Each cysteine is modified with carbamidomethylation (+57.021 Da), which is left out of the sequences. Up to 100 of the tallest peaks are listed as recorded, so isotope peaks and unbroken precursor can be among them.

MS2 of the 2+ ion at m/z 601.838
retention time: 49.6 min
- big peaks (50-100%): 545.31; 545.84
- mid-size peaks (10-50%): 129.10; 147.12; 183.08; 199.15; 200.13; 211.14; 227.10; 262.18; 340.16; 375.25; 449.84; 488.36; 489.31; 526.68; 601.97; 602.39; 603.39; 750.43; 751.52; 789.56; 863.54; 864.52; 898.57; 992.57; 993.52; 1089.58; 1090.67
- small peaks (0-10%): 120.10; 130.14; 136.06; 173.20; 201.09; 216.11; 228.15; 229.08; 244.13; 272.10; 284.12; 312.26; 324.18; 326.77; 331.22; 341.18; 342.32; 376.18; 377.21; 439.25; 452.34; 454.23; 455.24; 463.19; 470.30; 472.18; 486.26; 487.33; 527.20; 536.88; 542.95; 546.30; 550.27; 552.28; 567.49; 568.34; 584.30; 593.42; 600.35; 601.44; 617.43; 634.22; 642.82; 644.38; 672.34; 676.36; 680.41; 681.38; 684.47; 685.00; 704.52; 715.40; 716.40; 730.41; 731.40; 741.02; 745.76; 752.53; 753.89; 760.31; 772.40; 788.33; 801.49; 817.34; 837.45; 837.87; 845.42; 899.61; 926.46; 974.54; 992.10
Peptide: LPELFDILDK (99%)
Modified residues: none; Theoretical neutral mass: 1201.6594 Da; Matched intensity: 39%; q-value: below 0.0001; Protein match: D-lactate dehydrogenase (cytochrome) (Nmar_0734, A9A4E1); Protein positions: 362-371; Measured neutral mass: 1201.661 Da; Residues the ladder does not order: F5-D6
What each peak is: y9++ (545.31), y7 (863.54), y8 (992.57), a2 (183.08), y4 (488.36), b3 (340.16), y8 isotope (993.52), y6 (750.43), y7 isotope (864.52), b2 (211.14), y9 (1089.58), y2 (262.18), y3 (375.25), y1-H2O (129.10), y1 (147.12), imm F (120.10), b6 (715.40), y4-H2O (470.30), a3 (312.26), y8-H2O (974.54), y2-H2O (244.13), b6 isotope (716.40), y7-H2O (845.42)

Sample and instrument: Derived from Nitrosopumilus maritimus SCM1. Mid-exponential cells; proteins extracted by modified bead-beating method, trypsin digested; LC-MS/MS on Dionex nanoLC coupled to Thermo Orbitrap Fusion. Conditions of this sample: strain: SCM1; material: whole cells; medium: trace metal clean medium with 1 mM ammonia. Digestion: trypsin. Instrument of acquisition: Orbitrap Fusion. Fragments were measured at unit resolution, so match them within 0.5 m/z.